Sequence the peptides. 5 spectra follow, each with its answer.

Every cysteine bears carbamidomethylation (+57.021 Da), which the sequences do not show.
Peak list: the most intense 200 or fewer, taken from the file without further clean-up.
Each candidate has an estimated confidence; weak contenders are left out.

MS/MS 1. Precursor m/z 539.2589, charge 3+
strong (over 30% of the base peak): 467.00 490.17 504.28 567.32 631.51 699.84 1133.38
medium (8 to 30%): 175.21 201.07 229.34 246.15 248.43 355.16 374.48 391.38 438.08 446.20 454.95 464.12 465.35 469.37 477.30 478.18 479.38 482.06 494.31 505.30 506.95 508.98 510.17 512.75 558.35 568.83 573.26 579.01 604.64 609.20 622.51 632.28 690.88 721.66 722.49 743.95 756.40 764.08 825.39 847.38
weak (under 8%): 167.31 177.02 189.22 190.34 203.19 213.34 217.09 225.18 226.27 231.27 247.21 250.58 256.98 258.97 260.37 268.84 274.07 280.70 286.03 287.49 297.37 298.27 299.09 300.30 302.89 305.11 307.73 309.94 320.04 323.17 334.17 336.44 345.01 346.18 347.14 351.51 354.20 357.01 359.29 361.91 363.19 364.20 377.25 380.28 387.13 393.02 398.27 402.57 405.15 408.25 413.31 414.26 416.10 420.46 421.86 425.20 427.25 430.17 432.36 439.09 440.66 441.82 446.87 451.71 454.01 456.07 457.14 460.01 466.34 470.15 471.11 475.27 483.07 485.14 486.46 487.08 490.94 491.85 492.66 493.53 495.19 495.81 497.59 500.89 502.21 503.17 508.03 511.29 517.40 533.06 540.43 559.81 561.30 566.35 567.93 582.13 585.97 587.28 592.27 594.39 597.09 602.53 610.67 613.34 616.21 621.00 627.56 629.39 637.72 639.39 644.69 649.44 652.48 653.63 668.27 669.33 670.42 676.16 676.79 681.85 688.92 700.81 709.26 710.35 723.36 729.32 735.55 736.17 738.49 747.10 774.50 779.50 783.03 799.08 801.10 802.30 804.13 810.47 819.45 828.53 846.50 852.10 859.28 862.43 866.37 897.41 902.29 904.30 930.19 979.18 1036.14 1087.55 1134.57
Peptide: GCHKPGPGSEYSLAR
Assignment confidence: 99%
Molecular formula: C68H106N22O22S; Calculated monoisotopic mass: 1614.7573 Da; Error: -1.5 ppm
Peak labels:
175.21: y1
246.15: y2
446.20: y4
609.20: y5
825.39: y7
490.17: y9++
1133.38: y11
567.32: y11++
631.51: y12++
699.84: y13++
467.00: y13+++
355.16: b3
504.28: b10++
721.66: b14++
558.35: y11-H2O++
1134.57: y11 iso1

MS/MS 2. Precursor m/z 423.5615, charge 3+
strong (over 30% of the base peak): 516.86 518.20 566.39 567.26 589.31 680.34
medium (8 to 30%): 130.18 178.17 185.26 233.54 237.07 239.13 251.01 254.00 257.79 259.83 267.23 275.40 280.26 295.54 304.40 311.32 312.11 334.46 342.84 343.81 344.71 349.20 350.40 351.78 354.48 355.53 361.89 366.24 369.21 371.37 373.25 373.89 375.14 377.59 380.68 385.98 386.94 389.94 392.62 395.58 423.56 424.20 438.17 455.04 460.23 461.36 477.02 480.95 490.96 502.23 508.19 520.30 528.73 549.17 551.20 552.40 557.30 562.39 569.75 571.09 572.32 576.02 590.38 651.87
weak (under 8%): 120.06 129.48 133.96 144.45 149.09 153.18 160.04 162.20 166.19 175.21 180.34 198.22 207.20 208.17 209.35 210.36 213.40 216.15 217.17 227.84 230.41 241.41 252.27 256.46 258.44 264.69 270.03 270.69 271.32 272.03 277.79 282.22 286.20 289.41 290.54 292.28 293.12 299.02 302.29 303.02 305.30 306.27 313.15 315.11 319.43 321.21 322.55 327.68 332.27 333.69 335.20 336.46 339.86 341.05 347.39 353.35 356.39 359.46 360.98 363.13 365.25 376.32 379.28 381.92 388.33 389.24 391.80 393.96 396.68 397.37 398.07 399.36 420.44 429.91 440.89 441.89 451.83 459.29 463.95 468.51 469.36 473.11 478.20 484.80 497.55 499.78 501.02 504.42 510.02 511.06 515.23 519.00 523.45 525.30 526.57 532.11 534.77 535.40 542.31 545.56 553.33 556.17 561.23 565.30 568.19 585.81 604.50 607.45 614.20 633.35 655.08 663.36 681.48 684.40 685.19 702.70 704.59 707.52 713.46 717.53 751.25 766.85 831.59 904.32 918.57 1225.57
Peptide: HVNSELATNRK
Assignment confidence: 99%
Molecular formula: C52H89N19O18; Calculated monoisotopic mass: 1267.6633 Da; Error: -0.5 ppm
Peak labels:
518.20: y4
259.83: y4++
589.31: y5
351.78: y6++
918.57: y8
460.23: y8++
516.86: y9++
566.39: y10++
237.07: b2
438.17: b4
567.26: b5
680.34: b6
751.25: b7
572.32: y5-NH3
549.17: b5-H2O
568.19: b5 iso1
590.38: y5 iso1
681.48: b6 iso1

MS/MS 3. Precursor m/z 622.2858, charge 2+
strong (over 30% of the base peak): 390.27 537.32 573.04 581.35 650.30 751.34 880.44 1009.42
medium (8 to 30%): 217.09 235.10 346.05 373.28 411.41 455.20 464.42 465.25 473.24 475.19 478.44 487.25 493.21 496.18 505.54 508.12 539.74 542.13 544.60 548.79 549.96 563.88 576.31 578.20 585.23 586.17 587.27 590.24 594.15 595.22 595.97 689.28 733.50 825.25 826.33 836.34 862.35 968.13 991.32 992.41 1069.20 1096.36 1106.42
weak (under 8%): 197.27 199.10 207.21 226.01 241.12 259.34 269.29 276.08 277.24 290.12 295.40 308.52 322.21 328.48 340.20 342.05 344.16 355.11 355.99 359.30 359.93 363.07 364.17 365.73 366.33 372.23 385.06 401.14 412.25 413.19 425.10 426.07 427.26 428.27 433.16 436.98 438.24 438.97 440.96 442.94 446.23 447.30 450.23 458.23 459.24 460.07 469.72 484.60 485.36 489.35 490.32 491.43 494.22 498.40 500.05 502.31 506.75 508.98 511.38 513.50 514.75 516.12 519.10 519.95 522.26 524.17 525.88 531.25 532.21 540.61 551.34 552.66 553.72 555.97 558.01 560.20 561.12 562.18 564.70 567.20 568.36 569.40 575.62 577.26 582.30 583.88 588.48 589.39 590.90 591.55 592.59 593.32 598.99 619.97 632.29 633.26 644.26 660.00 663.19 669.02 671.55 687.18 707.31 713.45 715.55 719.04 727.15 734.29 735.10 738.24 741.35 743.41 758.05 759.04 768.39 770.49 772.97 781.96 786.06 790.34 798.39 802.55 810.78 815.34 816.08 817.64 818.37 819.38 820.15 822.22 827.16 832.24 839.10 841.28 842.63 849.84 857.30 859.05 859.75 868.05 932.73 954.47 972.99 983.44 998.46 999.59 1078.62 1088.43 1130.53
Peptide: FSEETLM(+15.99)NTR
Assignment confidence: 99%
Molecular formula: C51H82N14O20S; Calculated monoisotopic mass: 1242.5551 Da; Error: +1.6 ppm
Peak labels:
276.08: y2
390.27: y3
537.32: y4
650.30: y5
751.34: y6
880.44: y7
1009.42: y8
1096.36: y9
548.79: y9++
235.10: b2
364.17: b3
493.21: b4
594.15: b5
707.31: b6
632.29: y5-H2O
217.09: b2-H2O
346.05: b3-H2O
475.19: b4-H2O
576.31: b5-H2O
689.28: b6-H2O
836.34: b7-H2O
465.25: a4
494.22: b4 iso1

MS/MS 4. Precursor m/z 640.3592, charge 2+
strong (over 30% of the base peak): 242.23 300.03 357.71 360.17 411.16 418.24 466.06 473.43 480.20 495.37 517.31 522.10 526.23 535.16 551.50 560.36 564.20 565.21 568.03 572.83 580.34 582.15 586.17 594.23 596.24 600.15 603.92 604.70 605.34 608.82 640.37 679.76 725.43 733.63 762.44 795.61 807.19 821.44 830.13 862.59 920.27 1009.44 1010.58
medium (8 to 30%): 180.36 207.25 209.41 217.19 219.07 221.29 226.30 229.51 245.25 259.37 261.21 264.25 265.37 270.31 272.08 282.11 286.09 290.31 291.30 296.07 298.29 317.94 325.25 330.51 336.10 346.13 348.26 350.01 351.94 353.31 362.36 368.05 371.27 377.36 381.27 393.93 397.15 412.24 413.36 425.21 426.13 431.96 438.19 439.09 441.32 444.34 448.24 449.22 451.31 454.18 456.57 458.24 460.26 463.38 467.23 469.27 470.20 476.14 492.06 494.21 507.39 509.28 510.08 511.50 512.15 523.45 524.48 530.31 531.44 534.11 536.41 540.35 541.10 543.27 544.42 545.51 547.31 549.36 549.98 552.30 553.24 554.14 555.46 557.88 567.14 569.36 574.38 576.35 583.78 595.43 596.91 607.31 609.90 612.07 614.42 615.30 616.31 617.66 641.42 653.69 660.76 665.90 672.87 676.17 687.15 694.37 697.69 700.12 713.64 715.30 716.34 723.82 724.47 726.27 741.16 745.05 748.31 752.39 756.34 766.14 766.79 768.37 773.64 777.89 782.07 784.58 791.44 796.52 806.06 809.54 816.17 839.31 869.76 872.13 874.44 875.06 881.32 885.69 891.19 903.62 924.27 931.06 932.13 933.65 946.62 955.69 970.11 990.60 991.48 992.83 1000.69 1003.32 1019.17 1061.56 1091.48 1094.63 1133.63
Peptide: AFAGAFELLVNK
Assignment confidence: 99%
Molecular formula: C61H94N14O16; Calculated monoisotopic mass: 1278.6972 Da; Error: +5.2 ppm
Peak labels:
360.17: y3
473.43: y4
586.17: y5
715.30: y6
862.59: y7
1061.56: y10
219.07: b2
418.24: b5
565.21: b6
807.19: b8
920.27: b9
1133.63: b11
272.08: b3-H2O

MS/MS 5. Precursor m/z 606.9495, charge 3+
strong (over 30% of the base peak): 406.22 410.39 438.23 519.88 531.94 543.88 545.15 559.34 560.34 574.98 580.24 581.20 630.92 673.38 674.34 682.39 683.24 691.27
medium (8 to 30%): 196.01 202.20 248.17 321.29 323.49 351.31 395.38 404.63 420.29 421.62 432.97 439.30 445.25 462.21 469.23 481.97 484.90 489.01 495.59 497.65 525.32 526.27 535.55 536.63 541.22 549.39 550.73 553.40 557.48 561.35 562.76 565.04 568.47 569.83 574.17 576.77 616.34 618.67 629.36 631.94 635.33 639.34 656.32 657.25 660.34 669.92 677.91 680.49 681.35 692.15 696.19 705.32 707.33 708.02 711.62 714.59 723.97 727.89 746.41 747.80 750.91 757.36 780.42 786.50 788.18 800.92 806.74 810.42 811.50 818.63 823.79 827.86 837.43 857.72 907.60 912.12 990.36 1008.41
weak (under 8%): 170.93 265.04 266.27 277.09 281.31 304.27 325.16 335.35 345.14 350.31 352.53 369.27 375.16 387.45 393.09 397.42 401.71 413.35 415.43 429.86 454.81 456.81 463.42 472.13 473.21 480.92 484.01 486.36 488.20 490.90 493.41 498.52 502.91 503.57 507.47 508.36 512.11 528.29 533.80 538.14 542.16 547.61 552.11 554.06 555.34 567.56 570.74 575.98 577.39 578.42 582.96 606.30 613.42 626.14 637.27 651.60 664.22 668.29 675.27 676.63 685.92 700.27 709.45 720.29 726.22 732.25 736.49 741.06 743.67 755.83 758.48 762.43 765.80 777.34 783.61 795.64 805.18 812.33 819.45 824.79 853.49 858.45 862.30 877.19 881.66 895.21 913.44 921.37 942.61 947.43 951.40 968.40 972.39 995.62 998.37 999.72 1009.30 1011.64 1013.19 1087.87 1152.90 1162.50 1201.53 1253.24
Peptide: GDAGHPSIATTHDHSTSK
Assignment confidence: 99%
Molecular formula: C74H115N25O29; Calculated monoisotopic mass: 1817.8293 Da; Error: -1.4 ppm
Peak labels:
335.35: y3
559.34: y5
406.22: y7++
691.27: y13++
438.23: b5
907.60: b10
1008.41: b11
630.92: b13++
656.32: y6-H2O
420.29: b5-H2O
439.30: b5 iso1
1009.30: b11 iso1

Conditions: Sample organism: Saccharomyces cerevisiae. Protease used: trypsin. Expect fragment mass errors of up to 0.5 m/z.